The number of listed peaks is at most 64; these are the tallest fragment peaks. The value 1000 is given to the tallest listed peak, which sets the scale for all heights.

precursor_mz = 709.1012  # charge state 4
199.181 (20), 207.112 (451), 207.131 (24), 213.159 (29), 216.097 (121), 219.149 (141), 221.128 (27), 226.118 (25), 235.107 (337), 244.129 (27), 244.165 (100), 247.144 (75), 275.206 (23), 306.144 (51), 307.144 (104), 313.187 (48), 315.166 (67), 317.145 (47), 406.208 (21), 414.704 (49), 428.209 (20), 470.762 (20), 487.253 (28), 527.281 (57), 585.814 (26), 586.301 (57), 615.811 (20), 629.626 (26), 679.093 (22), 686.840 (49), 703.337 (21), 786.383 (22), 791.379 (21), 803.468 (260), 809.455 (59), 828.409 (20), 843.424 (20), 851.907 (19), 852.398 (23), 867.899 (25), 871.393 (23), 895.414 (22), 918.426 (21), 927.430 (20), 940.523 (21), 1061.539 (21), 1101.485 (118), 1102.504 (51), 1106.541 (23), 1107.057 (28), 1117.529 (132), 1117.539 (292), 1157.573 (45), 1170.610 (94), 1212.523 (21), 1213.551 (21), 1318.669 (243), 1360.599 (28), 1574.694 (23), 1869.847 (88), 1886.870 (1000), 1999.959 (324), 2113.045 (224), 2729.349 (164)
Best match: YAATSQVLLPSKDVMQGTDEH[Carbamidomethyl]VVC[Carbamidomethyl]K (50%); or YAATSQVLLPSKDVMQGTDE[Carbamidomethyl]HVVC[Carbamidomethyl]K (20%)
The fragments leave the site open.
Precursor neutral mass: 2832.376 Da
Matched peaks (best match):
199.181 (20) unassigned, 207.112 (451) a2, 207.131 (24) unassigned, 213.159 (29) internal-VL, 216.097 (121) internal-SQ, 219.149 (141) unassigned, 221.128 (27) unassigned, 226.118 (25) unassigned, 235.107 (337) b2, 244.129 (27) internal-KD, 244.165 (100) unassigned, 247.144 (75) unassigned, 275.206 (23) unassigned, 306.144 (51) b3, 307.144 (104) y2, 313.187 (48) internal-PSK, 315.166 (67) internal-SQV, 317.145 (47) internal-TSQ, 406.208 (21) y3, 414.704 (49) y6++, 428.209 (20) unassigned, 470.762 (20) unassigned, 487.253 (28) unassigned, 527.281 (57) internal-PSKDV, 585.814 (26) unassigned, 586.301 (57) unassigned, 615.811 (20) unassigned, 629.626 (26) y16+++, 679.093 (22) unassigned, 686.840 (49) unassigned, 703.337 (21) b7-H2O, 786.383 (22) unassigned, 791.379 (21) unassigned, 803.468 (260) unassigned, 809.455 (59) unassigned, 828.409 (20) y6, 843.424 (20) y22+++, 851.907 (19) y14++, 852.398 (23) unassigned, 867.899 (25) unassigned, 871.393 (23) unassigned, 895.414 (22) y15++, 918.426 (21) unassigned, 927.430 (20) unassigned, 940.523 (21) unassigned, 1061.539 (21) unassigned, 1101.485 (118) y9, 1102.504 (51) unassigned, 1106.541 (23) y19++, 1107.057 (28) unassigned, 1117.529 (132) unassigned, 1117.539 (292) unassigned, 1157.573 (45) unassigned, 1170.610 (94) y20++, 1212.523 (21) y10-NH3, 1213.551 (21) unassigned, 1318.669 (243) unassigned, 1360.599 (28) y11, 1574.694 (23) y13, 1869.847 (88) y16-NH3, 1886.870 (1000) y16, 1999.959 (324) y17, 2113.045 (224) y18, 2729.349 (164) unassigned

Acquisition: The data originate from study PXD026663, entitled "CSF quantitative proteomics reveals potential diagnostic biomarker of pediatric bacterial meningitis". Sample from Homo sapiens. Recorded for this sample: material: cerebrospinal fluid. Proteins were cut into peptides with trypsin. Instrument of acquisition: Q Exactive. Note that fragments of known charge are reported as if singly charged.